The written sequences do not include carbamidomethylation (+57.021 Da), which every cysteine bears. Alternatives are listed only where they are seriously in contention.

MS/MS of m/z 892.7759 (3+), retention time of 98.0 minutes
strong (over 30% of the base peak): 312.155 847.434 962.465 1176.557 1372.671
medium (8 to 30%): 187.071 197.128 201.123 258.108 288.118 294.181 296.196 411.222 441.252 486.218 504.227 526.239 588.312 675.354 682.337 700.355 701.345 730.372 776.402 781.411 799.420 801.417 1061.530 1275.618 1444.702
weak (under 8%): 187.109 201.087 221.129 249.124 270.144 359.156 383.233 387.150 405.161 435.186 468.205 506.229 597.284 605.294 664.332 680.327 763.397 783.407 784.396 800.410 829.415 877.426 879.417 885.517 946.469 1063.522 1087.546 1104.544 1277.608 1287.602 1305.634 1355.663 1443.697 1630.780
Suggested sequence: VTSSEPVVFTGEAPVDVDATSFFFK
P(correct): 99%
Next best: none
Modifications: none
Chemical formula: C124H182N26O40
Monoisotopic mass: 2675.3007 Da
Backbone bonds with an ion: 18 of 24
Protein's organism: Sordaria macrospora
Order not fixed by the main ion series: V1-T2, S3-E5, P6-V7, T10-G11, F24-K25
Identified fragments:
ion	m/z
GE internal	187.071
PV internal	197.128
EA internal	201.087
b_2	201.123
y_3++	221.129
FT internal	249.124
GEA internal	258.108
b_3-H2O	270.144
TGE internal	288.118
y_2	294.181
PVV internal	296.196
PVD internal	312.155
TGEA internal	359.156
TSSE internal	405.161
PVDV internal	411.222
FTGE internal	435.186
y_3	441.252
b_5-H2O	486.218
b_5	504.227
y_4	588.312
PVDVDA internal	597.284
y_5	675.354
b_7-H2O	682.337
b_7	700.355
y_6	776.402
b_8-H2O	781.411
b_8	799.420
y_7-H2O	829.415
y_7	847.434
b_9	946.469
y_8	962.465
y_9	1061.530
b_11	1104.544
y_10	1176.557
y_11	1275.618
y_12-NH3	1355.663
y_12	1372.671
y_13	1443.697

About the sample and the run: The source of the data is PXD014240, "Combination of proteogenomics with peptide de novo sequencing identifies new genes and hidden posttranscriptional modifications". This sample is of Sordaria macrospora origin. Experimental condition: strain: R19027 (wild type); genotype: wild type; genome: PRJNA391581; material: mycelium; time: 7 days; medium: BMM liquid medium; method: trypsin digestion, pH 8. Enzyme used for proteolysis: trypsin.